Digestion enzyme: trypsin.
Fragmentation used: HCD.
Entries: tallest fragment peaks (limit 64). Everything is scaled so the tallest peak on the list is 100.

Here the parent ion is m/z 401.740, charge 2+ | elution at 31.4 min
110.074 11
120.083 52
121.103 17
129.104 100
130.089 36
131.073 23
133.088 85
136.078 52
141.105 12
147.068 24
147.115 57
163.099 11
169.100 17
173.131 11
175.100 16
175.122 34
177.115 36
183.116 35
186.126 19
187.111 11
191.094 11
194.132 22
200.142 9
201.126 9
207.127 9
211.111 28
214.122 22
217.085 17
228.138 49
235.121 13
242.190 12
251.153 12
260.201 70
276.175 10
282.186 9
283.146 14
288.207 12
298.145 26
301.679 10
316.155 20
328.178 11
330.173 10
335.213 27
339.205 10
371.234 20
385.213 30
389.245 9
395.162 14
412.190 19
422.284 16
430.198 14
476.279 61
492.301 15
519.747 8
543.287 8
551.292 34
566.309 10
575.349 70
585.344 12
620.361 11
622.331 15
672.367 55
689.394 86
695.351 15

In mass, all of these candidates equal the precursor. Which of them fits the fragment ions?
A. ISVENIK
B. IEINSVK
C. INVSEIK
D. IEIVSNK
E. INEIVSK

Final answer: C, INVSEIK. The number of matched b and y ions is 6 for A, 2 for B, 8 for C, 2 for D and 4 for E.

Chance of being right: 99%
Assigned peaks:
147.115  y(1)
260.201  y(2)
389.245  y(3)
476.279  y(4)
575.349  y(5)
689.394  y(6)
228.138  b(2)
543.287  b(5)
129.104  y(1)-H2O
130.089  y(1)-NH3
242.190  y(2)-H2O
371.234  y(3)-H2O
672.367  y(6)-NH3
211.111  b(2)-NH3
200.142  a(2)
298.145  int VSE-H2O
316.155  int VSE
330.173  int SEI
430.198  int NVSE